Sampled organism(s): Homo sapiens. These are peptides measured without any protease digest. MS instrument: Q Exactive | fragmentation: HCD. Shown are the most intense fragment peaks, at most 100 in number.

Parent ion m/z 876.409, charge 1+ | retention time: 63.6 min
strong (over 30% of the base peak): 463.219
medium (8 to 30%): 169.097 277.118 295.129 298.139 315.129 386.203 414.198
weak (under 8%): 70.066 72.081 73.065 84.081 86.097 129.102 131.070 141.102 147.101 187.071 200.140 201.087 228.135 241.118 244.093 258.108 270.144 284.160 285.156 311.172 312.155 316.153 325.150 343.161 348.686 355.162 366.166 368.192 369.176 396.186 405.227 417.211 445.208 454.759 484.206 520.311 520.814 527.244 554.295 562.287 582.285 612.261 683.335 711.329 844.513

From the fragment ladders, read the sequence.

Given a precursor m/z of 876.409 and a charge of 1+, the neutral mass equals 875.402 Da.

y series, read from the C-terminus, beginning at water plus a proton (19.018):
y2 295.129: +276.111 = a gap that fits E + F (order open)
y3 366.166: +71.037 = A
y4 463.219: +97.053 = P
y5 562.287: +99.068 = V
Intact peptide (MH+) less the final y ion: 314.12 = a gap that fits Q + W (order open)

b ladder from the N-terminus, baseline proton = 1.007:
b 187.071: +186.064 = a gap that fits W, or A + D, or E + G (order open)
b 258.108: +71.037 = A
b 315.129: +57.021 = G
b 414.198: +99.069 = V
b 582.285: +168.087 = a gap that fits A + P (order open)
b 711.329: +129.044 = E
Subtract the last b ion from the whole peptide (MH+, less water): 147.07 = F

Putting the steps together: (186.064 Da)AGVPAEF. This is not a full sequence.

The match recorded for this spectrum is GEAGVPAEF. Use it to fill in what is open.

GE weighs 186.064, for the gap of 186.064.
Peptide mass: 875.402 Da (calculated).

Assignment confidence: almost certain, 99%
Fragment assignments: [(70.066, "imm. P"), (72.081, "imm. V"), (141.102, "internal-PA-CO"), (169.097, "internal-PA"), (187.071, "b2"), (201.087, "internal-EA"), (228.135, "internal-AGV"), (258.108, "b3"), (277.118, "y2-H2O"), (295.129, "y2"), (298.139, "internal-PAE"), (315.129, "b4"), (366.166, "y3"), (386.203, "a5"), (396.186, "b5-H2O"), (414.198, "b5"), (445.208, "y4-H2O"), (463.219, "y4"), (554.295, "a7"), (562.287, "y5"), (582.285, "b7"), (683.335, "a8"), (711.329, "b8")]